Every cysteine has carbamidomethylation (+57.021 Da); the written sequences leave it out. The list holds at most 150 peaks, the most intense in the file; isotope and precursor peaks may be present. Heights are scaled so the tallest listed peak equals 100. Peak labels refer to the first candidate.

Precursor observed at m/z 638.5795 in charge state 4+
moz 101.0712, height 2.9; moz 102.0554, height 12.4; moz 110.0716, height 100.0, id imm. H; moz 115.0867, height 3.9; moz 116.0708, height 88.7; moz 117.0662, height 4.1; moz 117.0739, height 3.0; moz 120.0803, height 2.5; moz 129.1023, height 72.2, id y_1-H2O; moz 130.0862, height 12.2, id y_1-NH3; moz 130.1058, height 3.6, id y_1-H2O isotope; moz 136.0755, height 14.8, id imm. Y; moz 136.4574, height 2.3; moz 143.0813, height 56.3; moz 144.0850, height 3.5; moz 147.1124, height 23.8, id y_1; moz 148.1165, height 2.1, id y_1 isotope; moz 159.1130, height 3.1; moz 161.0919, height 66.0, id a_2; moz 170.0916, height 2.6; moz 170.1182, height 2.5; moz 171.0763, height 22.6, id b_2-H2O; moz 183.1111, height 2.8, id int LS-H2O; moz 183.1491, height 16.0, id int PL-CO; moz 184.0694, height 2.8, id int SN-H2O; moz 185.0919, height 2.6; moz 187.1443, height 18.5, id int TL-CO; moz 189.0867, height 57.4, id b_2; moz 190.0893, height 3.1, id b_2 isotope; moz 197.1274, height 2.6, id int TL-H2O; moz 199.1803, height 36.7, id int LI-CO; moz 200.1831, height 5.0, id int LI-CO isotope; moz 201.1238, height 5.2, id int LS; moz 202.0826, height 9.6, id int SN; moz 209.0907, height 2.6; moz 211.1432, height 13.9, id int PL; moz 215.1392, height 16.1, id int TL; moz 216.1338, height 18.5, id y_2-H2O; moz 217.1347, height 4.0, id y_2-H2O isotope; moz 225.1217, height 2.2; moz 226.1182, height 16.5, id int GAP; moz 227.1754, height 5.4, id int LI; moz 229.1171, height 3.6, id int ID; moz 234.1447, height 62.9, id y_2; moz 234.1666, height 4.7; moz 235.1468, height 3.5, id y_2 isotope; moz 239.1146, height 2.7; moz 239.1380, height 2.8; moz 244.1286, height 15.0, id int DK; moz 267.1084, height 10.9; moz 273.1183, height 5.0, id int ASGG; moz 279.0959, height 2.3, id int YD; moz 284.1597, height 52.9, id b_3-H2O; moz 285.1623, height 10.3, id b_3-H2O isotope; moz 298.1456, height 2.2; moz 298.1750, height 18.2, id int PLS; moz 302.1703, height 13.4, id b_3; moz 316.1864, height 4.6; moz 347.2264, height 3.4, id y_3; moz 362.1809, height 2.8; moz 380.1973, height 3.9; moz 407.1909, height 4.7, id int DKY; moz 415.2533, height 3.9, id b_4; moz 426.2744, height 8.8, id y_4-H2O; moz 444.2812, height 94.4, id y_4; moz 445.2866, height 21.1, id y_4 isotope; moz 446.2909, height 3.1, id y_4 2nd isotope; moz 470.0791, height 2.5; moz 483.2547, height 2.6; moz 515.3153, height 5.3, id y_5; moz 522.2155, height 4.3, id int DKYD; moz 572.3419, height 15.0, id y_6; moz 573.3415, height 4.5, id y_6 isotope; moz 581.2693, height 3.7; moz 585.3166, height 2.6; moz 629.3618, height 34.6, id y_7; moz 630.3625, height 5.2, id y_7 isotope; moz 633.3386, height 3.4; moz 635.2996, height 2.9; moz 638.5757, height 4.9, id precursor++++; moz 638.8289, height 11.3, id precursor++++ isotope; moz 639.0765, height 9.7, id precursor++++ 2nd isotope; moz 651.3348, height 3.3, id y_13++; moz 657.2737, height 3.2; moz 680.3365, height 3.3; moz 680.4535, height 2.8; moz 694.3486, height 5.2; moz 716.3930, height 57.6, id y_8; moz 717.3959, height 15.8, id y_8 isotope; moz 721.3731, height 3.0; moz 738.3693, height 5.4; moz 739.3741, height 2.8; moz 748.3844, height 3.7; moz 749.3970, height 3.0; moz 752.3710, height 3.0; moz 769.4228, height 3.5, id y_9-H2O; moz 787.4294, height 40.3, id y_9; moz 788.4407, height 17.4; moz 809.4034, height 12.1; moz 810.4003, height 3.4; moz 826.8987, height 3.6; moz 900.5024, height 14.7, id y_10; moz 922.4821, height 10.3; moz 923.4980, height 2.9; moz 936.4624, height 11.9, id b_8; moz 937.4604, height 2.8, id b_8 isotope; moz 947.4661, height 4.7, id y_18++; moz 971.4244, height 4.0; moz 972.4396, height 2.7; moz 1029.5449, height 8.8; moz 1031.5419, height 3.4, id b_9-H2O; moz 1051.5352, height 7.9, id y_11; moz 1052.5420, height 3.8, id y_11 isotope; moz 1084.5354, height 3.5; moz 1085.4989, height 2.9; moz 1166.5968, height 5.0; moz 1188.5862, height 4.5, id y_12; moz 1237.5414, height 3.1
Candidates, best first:
1) STLIDKYDLSNLHEIASGGAPLSK with a sodium ion in place of a proton (+21.982 Da) (unlocalised) [strong]
Measured neutral mass: 2550.289 Da

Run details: Peptides were generated by digestion with trypsin. MS2 spectra: HCD, acquired on Q Exactive.